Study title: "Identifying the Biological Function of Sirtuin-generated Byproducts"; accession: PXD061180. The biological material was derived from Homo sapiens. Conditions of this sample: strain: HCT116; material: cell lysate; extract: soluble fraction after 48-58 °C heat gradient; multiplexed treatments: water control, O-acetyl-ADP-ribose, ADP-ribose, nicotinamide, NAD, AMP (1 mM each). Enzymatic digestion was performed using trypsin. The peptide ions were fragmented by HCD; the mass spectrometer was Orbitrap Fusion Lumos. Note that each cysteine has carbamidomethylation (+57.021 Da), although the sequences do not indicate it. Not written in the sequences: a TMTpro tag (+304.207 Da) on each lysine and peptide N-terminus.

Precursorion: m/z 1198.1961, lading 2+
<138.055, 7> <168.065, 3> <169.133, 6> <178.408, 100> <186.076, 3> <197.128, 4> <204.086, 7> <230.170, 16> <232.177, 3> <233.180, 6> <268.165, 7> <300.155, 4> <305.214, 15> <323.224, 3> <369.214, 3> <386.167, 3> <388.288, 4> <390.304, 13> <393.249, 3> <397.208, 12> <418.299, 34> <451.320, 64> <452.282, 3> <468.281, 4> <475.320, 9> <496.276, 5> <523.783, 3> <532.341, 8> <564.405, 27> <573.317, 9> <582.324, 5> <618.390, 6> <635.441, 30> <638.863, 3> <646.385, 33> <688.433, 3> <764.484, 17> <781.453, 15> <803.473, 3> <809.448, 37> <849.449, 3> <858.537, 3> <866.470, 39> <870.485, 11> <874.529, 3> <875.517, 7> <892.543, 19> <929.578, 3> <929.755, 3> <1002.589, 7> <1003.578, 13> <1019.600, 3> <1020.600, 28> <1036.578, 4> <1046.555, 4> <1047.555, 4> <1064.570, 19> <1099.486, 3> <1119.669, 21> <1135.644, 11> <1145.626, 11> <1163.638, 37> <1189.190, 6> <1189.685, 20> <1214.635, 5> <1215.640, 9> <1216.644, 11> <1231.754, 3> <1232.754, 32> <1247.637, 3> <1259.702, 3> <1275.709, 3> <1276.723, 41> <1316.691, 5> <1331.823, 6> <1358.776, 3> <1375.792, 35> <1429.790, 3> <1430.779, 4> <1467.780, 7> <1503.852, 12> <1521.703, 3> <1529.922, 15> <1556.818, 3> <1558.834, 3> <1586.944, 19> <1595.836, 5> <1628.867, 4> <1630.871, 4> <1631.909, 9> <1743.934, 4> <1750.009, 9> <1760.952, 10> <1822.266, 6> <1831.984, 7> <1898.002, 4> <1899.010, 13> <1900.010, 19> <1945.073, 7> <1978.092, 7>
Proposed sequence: LGGNYGPTVLVQQEALK, 99%
Mods: only the fixed ones; Elemental formula: C96[13C]14H181N23[15N]4O31; Precursor error: +0.4 ppm; Intensity explained: 67%; Protein match: Branched-chain-amino-acid aminotransferase, mitochondrial (BCAT2, O15382); Position in protein: 230-246; Neutral mass: 2394.378 Da; Order not shown by the fragments: P7-T8
Interpreted peaks: tag ion 305.214 | internal-QQE 386.167 | a1 390.304 | b1 418.299 | y1 451.320 | b2 475.320 | b3 532.341 | y2 564.405 | a4 618.390 | y3 635.441 | b4 646.385 | y4 764.484 | a5 781.453 | b5 809.448 | b6-17 849.449 | b6 866.470 | y5-18 874.529 | y5 892.543 | y6-18 1002.589 | y6-17 1003.578 | y6 1020.600 | a8 1036.578 | b8-18 1046.555 | b8-18+i 1047.555 | b8 1064.570 | y7 1119.669 | a9 1135.644 | b9-18 1145.626 | b9 1163.638 | p-18(2+) 1189.190 | p-17(2+) 1189.685 | y8 1232.754 | b10-17 1259.702 | b10 1276.723 | y9 1331.823 | b11-17 1358.776 | b11 1375.792 | b12 1503.852 | y11 1529.922 | y12 1586.944 | b13 1631.909 | b14-17 1743.934 | y13 1750.009 | b14 1760.952 | b15 1831.984 | b16 1945.073 | y16 1978.092